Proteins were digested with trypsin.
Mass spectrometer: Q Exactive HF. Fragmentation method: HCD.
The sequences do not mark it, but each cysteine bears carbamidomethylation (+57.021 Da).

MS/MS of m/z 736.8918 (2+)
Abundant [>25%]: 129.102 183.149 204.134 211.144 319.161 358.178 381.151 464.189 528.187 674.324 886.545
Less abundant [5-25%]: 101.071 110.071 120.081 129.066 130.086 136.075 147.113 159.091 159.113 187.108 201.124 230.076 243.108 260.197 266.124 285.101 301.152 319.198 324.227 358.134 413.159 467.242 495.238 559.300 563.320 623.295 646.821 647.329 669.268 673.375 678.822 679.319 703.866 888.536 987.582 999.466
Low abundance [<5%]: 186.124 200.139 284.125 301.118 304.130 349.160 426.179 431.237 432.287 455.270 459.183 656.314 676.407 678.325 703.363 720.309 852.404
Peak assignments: 101.071: a2; 129.066: b2; 129.102: y1-H2O; 130.086: y1-NH3; 147.113: y1; 200.139: y2-H2O; 201.124: y2-NH3; 243.108: b3; 319.198: y3; 358.134: b4; 432.287: y4; 563.320: y5; 676.407: y6; 886.545: y8; 987.582: y9
Best match: GANDQTPIIMLTAK
Confidence in the match: very high
Modified residues: none | Molecular formula: C63H109N17O21S | Calculated monoisotopic mass: 1471.7705 Da | Mass error: -1.0 ppm | Share of listed intensity explained: 23% | Bonds covered: 10 of 13 | Precursor neutral mass: 1471.769 Da | Residues whose order the peaks leave open: G1-A2, P7-I8, T12-A13